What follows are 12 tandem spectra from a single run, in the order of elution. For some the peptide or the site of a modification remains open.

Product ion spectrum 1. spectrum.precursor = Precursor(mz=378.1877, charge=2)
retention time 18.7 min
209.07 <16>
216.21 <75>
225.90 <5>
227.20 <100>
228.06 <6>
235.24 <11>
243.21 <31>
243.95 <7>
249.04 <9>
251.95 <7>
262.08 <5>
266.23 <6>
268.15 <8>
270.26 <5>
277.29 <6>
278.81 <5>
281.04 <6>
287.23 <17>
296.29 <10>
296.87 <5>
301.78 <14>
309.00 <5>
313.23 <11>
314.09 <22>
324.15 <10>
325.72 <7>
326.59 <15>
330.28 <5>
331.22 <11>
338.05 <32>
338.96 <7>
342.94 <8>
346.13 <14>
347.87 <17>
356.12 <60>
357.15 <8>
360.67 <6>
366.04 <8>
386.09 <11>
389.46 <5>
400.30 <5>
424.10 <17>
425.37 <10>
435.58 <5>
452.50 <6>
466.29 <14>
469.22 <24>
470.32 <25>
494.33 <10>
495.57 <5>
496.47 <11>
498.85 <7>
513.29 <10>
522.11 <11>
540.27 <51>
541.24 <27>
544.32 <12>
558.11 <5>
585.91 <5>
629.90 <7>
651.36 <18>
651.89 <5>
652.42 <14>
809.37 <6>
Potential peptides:
1. SQALEAH (90%)
Formula: C31H50N10O12; Cleavages seen: 4 of 6; Residues the ladder does not order: S1-Q2, A6-H7
Assigned peaks:
227.20 → y(2) +AH
356.12 → y(3) +E
469.22 → y(4) +L
235.24 → y(4)++
540.27 → y(5) +A
216.21 → b(2) +SQ
287.23 → b(3) +A
400.30 → b(4) +L
209.07 → y(2)-H2O
651.36 → y(6)-NH3
270.26 → b(3)-NH3
357.15 → y(3) 13C

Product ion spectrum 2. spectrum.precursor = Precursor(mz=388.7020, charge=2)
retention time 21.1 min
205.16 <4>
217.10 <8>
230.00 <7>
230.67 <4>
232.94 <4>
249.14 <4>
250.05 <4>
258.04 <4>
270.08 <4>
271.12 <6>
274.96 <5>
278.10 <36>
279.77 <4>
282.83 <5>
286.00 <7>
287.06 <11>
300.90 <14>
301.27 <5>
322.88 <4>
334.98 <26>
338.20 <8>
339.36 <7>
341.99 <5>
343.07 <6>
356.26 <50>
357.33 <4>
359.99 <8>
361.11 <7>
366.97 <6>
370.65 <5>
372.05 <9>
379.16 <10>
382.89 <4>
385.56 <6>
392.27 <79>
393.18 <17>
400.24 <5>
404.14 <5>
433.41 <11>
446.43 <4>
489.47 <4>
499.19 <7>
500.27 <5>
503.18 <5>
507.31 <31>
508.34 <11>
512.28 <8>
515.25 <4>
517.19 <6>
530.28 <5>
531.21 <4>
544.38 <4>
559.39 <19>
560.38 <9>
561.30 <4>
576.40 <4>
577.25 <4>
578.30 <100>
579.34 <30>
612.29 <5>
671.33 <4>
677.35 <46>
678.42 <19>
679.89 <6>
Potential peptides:
1. VVADGGMK (95%)
Formula: C32H57N9O11S; Cleavages seen: 6 of 7; Residues the ladder does not order: M7-K8
Assigned peaks:
278.10 → y(2) +MK
334.98 → y(3) +G
392.27 → y(4) +G
507.31 → y(5) +D
578.30 → y(6) +A
677.35 → y(7) +V
270.08 → b(3) +VVA
499.19 → b(6) +DGG
612.29 → b(7)-H2O
393.18 → y(4) 13C
508.34 → y(5) 13C
579.34 → y(6) 13C
678.42 → y(7) 13C

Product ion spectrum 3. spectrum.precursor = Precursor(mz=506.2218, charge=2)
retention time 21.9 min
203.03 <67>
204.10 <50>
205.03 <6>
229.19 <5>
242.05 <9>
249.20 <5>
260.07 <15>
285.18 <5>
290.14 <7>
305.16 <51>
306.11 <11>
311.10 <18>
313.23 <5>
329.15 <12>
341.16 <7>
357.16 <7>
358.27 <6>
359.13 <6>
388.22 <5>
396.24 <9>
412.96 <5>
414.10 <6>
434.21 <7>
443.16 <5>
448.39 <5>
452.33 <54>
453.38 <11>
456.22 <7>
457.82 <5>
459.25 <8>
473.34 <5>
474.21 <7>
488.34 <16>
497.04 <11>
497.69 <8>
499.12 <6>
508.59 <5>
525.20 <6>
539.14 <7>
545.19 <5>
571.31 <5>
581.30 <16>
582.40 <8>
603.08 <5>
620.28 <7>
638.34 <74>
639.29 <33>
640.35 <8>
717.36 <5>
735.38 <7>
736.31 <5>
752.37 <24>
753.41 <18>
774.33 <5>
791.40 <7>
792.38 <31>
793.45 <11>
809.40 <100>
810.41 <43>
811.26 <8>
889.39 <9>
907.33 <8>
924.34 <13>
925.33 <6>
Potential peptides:
1. SDGNGEFTGK (99%)
Formula: C41H62N12O18; Cleavages seen: 7 of 9; Protein: Peroxiredoxin-2E, chloroplastic (PRXIIE, Q949U7); Taxon: Arabidopsis thaliana; Residues the ladder does not order: T8-K10
Assigned peaks:
305.16 → y(3) +TGK
452.33 → y(4) +F
581.30 → y(5) +E
638.34 → y(6) +G
752.37 → y(7) +N
809.40 → y(8) +G
924.34 → y(9) +D
203.03 → b(2) +SD
260.07 → b(3) +G
434.21 → y(4)-H2O
620.28 → y(6)-H2O
735.38 → y(7)-NH3
792.38 → y(8)-NH3
396.24 → y(8)-H2O++
907.33 → y(9)-NH3
242.05 → b(3)-H2O
357.16 → b(4)-NH3
414.10 → b(5)-NH3
497.04 → parent-H2O++
453.38 → y(4) 13C
582.40 → y(5) 13C
639.29 → y(6) 13C
793.45 → y(8)-NH3 13C
810.41 → y(8) 13C
925.33 → y(9) 13C

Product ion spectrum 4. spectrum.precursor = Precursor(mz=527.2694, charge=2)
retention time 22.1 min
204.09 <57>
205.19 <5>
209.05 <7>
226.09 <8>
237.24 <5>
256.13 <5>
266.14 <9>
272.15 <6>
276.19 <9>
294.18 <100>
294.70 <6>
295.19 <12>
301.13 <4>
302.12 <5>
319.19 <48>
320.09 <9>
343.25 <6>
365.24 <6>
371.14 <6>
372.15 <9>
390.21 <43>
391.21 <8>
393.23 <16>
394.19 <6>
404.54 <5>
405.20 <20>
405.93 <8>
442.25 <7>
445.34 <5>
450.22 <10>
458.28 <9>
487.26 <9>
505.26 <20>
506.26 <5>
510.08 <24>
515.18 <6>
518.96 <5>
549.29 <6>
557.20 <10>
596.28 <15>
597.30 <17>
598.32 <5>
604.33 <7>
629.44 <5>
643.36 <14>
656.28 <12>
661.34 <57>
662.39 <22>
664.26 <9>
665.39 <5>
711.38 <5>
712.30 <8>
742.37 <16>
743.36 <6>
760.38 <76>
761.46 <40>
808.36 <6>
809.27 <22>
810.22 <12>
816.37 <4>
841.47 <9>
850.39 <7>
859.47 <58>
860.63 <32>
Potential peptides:
1. GHVVGVDAN(+0.98)GK (98%)
Formula: C44H72N14O16; Cleavages seen: 8 of 10; Residues the ladder does not order: G1-H2, G10-K11
Assigned peaks:
204.09 → y(2) +GK
319.19 → y(3) +N(+0.98)
390.21 → y(4) +A
505.26 → y(5) +D
604.33 → y(6) +V
661.34 → y(7) +G
760.38 → y(8) +V
859.47 → y(9) +V
294.18 → b(3) +GHV
393.23 → b(4) +V
450.22 → b(5) +G
549.29 → b(6) +V
664.26 → b(7) +D
850.39 → b(9) +AN(+0.98)
301.13 → y(3)-H2O
302.12 → y(3)-NH3
372.15 → y(4)-H2O
487.26 → y(5)-H2O
643.36 → y(7)-H2O
742.37 → y(8)-H2O
841.47 → y(9)-H2O
276.19 → b(3)-H2O
266.14 → a(3)
365.24 → a(4)
391.21 → y(4) 13C
394.19 → b(4) 13C
506.26 → y(5) 13C
662.39 → y(7) 13C
665.39 → b(7) 13C
761.46 → y(8) 13C
860.63 → y(9) 13C

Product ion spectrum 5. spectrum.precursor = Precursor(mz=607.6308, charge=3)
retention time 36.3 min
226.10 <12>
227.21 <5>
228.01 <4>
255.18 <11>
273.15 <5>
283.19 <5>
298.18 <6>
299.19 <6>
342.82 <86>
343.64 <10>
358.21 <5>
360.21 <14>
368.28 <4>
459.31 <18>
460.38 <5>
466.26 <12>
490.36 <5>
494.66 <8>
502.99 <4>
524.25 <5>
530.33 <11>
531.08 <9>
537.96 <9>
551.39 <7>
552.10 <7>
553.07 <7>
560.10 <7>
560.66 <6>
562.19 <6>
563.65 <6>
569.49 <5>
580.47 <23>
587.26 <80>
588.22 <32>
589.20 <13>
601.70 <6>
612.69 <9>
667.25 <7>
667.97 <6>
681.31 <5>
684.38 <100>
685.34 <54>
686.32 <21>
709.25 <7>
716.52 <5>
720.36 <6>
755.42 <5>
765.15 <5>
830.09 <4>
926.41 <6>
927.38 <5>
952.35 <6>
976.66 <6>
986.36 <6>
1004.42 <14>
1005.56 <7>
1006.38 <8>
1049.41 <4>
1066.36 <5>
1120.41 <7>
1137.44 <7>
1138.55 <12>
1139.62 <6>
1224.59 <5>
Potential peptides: no reliable match

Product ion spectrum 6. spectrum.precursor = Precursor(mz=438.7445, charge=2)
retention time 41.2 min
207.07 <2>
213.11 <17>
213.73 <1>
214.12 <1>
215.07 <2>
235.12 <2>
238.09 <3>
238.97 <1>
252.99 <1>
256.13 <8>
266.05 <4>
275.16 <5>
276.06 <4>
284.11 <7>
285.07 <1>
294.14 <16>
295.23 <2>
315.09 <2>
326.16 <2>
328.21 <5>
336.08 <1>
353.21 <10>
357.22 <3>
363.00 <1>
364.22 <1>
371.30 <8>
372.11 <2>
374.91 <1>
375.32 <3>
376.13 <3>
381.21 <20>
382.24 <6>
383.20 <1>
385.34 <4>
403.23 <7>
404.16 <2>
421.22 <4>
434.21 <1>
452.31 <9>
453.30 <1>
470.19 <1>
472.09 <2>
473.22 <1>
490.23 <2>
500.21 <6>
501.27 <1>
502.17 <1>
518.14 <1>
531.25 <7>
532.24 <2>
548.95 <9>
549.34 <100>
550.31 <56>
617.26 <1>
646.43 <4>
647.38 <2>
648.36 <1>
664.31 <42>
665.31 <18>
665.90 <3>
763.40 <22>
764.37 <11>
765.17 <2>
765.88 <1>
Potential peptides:
1. IVDPASFK (99%)
Formula: C41H65N9O12; Cleavages seen: 6 of 7; Residues the ladder does not order: F7-K8
Assigned peaks:
294.14 → y(2) +FK
381.21 → y(3) +S
452.31 → y(4) +A
549.34 → y(5) +P
275.16 → y(5)++
664.31 → y(6) +D
763.40 → y(7) +V
213.11 → b(2) +IV
328.21 → b(3) +D
531.25 → y(5)-H2O
453.30 → y(4) 13C
665.31 → y(6) 13C
764.37 → y(7) 13C

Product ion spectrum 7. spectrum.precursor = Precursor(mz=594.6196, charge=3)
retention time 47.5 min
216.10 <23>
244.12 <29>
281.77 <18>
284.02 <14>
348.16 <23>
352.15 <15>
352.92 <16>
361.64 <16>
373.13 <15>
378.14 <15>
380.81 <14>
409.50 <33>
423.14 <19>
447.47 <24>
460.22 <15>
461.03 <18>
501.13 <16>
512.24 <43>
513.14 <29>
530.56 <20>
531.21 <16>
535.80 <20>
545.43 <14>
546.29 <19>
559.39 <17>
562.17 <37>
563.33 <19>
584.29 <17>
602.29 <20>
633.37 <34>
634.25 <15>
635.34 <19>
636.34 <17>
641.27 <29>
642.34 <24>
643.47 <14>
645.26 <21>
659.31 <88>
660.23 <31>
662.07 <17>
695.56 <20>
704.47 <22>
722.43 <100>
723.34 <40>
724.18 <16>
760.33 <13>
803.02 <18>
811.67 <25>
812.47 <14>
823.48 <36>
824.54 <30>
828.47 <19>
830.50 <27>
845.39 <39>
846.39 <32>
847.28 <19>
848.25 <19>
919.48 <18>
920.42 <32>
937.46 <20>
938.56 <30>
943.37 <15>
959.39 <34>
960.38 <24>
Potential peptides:
1. KNEETGWNTPIHVDAA (99%)
Formula: C77H116N22O27; Cleavages seen: 7 of 15; Residues the ladder does not order: K1-T5, P10-I11, H12-D14
Assigned peaks:
512.24 → y(5)
722.43 → y(7) +PI
823.48 → y(8) +T
937.46 → y(9) +N
562.17 → y(10)++ +W
602.29 → b(5)
659.31 → b(6) +G
845.39 → b(7) +W
959.39 → b(8) +N
531.21 → b(9)++ +T
811.67 → b(14)++
584.29 → b(5)-H2O
641.27 → b(6)-H2O or y(12)++
704.47 → b(12)++ or y(7)-H2O
660.23 → b(6) 13C
723.34 → y(7) 13C
960.38 → b(8) 13C

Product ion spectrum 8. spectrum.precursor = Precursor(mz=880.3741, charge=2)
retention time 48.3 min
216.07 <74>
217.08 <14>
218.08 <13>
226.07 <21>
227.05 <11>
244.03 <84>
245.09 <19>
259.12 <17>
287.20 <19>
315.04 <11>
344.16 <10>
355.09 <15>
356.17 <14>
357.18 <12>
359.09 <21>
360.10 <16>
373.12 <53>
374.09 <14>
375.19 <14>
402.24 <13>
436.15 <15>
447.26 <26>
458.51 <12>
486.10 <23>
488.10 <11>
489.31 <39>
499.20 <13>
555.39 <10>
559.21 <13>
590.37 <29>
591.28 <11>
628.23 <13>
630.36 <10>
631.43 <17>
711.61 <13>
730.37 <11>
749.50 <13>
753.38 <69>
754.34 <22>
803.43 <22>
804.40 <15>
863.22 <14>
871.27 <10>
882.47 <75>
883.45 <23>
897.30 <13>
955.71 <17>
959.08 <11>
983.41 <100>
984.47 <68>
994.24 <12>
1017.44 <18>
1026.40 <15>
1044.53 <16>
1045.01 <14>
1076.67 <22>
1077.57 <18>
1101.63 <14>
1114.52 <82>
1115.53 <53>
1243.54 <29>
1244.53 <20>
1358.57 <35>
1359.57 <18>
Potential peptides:
1. SAGADDEMTEYTNSLR (99%)
Formula: C70H110N20O31S; Cleavages seen: 11 of 15; Residues the ladder does not order: S1-G3, S14-R16
Assigned peaks:
375.19 → y(3) +SLR
489.31 → y(4) +N
590.37 → y(5) +T
753.38 → y(6) +Y
882.47 → y(7) +E
983.41 → y(8) +T
1114.52 → y(9) +M
1243.54 → y(10) +E
1358.57 → y(11) +D
216.07 → b(3) +SAG
287.20 → b(4) +A
402.24 → b(5) +D
499.20 → b(6)-H2O
628.23 → b(7)-H2O
259.12 → a(4)
871.27 → parent-H2O++
591.28 → y(5) 13C
754.34 → y(6) 13C
883.45 → y(7) 13C
984.47 → y(8) 13C
1115.53 → y(9) 13C
1244.53 → y(10) 13C
1359.57 → y(11) 13C

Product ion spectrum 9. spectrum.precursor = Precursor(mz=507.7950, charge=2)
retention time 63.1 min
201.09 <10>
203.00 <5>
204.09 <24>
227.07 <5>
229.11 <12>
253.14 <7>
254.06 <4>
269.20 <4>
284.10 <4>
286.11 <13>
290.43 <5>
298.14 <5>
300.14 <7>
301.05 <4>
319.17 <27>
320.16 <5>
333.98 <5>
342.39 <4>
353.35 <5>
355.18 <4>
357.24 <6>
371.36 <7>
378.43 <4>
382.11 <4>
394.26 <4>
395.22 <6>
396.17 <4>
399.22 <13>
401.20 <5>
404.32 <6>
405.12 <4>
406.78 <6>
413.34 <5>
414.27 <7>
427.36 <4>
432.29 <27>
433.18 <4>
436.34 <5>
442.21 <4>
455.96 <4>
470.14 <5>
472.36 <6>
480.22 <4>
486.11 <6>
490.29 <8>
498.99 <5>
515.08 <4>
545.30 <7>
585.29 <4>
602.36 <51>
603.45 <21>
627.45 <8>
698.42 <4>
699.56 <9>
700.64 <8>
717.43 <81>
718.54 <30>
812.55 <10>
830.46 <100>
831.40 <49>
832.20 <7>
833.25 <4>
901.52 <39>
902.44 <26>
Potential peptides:
1. LALDGLLDGK (99%)
Formula: C45H79N11O15; Cleavages seen: 8 of 9; Residues the ladder does not order: G9-K10
Assigned peaks:
204.09 → y(2) +GK
319.17 → y(3) +D
432.29 → y(4) +L
545.30 → y(5) +L
602.36 → y(6) +G
717.43 → y(7) +D
830.46 → y(8) +L
901.52 → y(9) +A
298.14 → b(3) +LAL
413.34 → b(4) +D
414.27 → y(4)-H2O
585.29 → y(6)-NH3
812.55 → y(8)-H2O
395.22 → b(4)-H2O
433.18 → y(4) 13C
603.45 → y(6) 13C
718.54 → y(7) 13C
831.40 → y(8) 13C
902.44 → y(9) 13C

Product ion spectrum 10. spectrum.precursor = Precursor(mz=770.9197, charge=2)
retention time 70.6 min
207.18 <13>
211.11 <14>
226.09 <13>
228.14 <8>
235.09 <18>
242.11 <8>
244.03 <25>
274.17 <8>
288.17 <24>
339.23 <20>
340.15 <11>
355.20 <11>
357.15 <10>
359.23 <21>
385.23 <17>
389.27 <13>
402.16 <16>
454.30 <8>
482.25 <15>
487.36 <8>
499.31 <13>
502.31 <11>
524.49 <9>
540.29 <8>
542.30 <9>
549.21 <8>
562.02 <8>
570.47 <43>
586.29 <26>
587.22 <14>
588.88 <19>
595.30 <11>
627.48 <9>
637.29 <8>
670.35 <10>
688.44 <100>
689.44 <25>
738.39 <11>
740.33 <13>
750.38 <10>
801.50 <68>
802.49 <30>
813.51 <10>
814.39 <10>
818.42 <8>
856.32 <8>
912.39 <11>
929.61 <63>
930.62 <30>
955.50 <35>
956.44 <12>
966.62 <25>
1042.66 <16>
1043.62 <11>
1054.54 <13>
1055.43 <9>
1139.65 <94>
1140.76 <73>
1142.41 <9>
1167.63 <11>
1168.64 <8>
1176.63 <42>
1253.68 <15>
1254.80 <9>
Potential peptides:
1. SAENPLQIGELLTR (99%)
Formula: C66H113N19O23; Cleavages seen: 8 of 13; Protein: Cell division protein FtsZ homolog 1, chloroplastic (FTSZ1, Q42545); Taxon: Arabidopsis thaliana; Residues the ladder does not order: S1-E3, G9-E10, L12-R14
Assigned peaks:
389.27 → y(3) +LTR
502.31 → y(4) +L
688.44 → y(6) +GE
801.50 → y(7) +I
929.61 → y(8) +Q
1042.66 → y(9) +L
1139.65 → y(10) +P
570.47 → y(10)++
1253.68 → y(11) +N
627.48 → y(11)++
288.17 → b(3) +SAE
402.16 → b(4) +N
499.31 → b(5) +P
740.33 → b(7) +LQ
385.23 → b(4)-NH3
482.25 → b(5)-NH3
595.30 → b(6)-NH3
689.44 → y(6) 13C
802.49 → y(7) 13C
930.62 → y(8) 13C
1043.62 → y(9) 13C
1140.76 → y(10) 13C
1254.80 → y(11) 13C

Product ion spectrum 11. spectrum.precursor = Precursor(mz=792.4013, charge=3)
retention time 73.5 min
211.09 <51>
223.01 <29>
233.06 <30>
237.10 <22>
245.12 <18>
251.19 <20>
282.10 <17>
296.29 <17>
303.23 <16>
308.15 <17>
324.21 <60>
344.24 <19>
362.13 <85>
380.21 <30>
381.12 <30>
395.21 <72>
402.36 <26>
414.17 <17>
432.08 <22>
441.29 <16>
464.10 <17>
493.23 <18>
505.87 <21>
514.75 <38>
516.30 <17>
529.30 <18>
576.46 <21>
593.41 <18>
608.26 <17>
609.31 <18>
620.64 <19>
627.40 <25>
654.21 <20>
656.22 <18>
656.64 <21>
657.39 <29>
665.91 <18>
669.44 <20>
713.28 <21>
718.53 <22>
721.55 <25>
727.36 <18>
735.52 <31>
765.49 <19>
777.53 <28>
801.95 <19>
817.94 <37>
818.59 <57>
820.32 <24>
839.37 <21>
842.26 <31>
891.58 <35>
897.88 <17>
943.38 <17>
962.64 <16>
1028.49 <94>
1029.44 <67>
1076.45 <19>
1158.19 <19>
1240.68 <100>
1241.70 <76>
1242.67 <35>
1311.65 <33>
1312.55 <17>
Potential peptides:
1. YSEITFPILAPDPATNKDVHF (99%)
Formula: C111H163N25O33; Cleavages seen: 10 of 20; Residues the ladder does not order: Y1-S2, P7-L9, P11-D12, P13-D18, H20-F21
Assigned peaks:
303.23 → y(2) +HF
402.36 → y(3) +V
1028.49 → y(9)
514.75 → y(9)++
1240.68 → y(11) +PD
1311.65 → y(12) +A
656.64 → y(12)++
817.94 → y(15)++ +PIL
891.58 → y(16)++ +F
251.19 → b(2) +YS
380.21 → b(3) +E
493.23 → b(4) +I
627.40 → y(5)-H2O
1029.44 → y(9) 13C
1241.70 → y(11) 13C
1312.55 → y(12) 13C

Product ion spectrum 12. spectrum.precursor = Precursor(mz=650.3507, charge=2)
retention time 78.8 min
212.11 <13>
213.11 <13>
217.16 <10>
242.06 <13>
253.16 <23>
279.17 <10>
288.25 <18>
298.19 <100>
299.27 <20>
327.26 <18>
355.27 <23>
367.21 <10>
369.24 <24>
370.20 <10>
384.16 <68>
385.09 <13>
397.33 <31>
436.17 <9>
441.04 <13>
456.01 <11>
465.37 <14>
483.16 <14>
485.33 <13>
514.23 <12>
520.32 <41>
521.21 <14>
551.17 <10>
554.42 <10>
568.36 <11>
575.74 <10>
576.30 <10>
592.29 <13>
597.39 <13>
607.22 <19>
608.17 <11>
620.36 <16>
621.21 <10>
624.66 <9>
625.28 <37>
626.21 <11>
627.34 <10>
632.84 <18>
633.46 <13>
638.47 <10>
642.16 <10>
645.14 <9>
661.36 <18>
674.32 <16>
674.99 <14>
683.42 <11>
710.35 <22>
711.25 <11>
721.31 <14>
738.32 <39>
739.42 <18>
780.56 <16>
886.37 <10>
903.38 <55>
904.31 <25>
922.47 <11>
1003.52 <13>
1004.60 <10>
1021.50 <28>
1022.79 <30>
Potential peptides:
1. LALVPNGDPSGLF (70%)
Assigned peaks:
279.17 → y(2) +LF
520.32 → y(5) +PSG
903.38 → y(9)
298.19 → b(3) +LAL
397.33 → b(4) +V
780.56 → b(8)
1021.50 → b(11) +PSG
674.32 → y(7)-H2O
886.37 → y(9)-NH3
1003.52 → b(11)-H2O
369.24 → a(4)
521.21 → y(5) 13C
904.31 → y(9) 13C
1004.60 → b(11)-H2O 13C

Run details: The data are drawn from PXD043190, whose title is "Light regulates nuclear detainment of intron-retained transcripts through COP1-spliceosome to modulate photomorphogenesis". Species of origin: Arabidopsis thaliana. Recorded for this sample: genotype: DCS5 overexpression (YFP tag); treatment: immunoprecipitation bait DCS5 (YFP tag). Enzyme: trypsin. Setup: Orbitrap Fusion, HCD. Fragment tolerance: 0.5 m/z.